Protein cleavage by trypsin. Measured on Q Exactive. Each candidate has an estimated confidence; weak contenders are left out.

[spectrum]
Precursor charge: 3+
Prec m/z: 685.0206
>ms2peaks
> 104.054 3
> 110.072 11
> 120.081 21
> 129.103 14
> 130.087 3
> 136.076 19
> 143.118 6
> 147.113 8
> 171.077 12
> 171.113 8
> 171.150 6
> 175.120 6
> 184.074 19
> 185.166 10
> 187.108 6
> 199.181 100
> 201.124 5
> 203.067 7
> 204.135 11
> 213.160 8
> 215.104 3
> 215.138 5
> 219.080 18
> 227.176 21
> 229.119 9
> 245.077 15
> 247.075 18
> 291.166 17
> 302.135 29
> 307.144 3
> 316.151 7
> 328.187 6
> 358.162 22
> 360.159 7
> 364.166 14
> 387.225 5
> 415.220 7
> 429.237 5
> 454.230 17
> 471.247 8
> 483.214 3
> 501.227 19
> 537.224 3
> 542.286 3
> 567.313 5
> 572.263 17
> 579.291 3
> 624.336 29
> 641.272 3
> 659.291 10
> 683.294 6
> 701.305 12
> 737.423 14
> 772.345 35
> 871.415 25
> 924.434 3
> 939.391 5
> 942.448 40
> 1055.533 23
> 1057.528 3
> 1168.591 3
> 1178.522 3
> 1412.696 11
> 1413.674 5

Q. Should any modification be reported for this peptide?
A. Yes, the following: carbamidomethylation on C18.

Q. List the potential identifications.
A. {"LISDVIDELLAVAEAHGC[Carbamidomethyl]K": "very likely, 90%"}

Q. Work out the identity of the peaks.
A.
110.07,Imm-H
129.10,y1-H2O
130.09,y1-NH3
143.12,int(AV-CO)
147.11,y1
171.11,int(AV)
185.17,int(VI-CO)
187.11,int(DV-CO)
199.18,a2
201.12,int(IS)
203.07,int(SD)
213.16,int(VI)
215.10,int(DV)
227.18,b2
229.12,int(ID)
245.08,int(DE)
302.14,int(SDV)
307.14,y2
316.15,int(ISD)
328.19,int(DVI)
358.16,int(IDE)
364.17,y3
415.22,int(ISDV)
429.24,b4
471.25,int(IDEL)
483.21,y4-H2O
501.23,y4
572.26,y5
683.29,y6-H2O
701.31,y6
772.35,y7
871.42,y8
924.43,y9-H2O
942.45,y9
1055.53,y10
1412.70,y13

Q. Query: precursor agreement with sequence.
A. The m/z calculates to 685.0260, so the error is -7.9 ppm.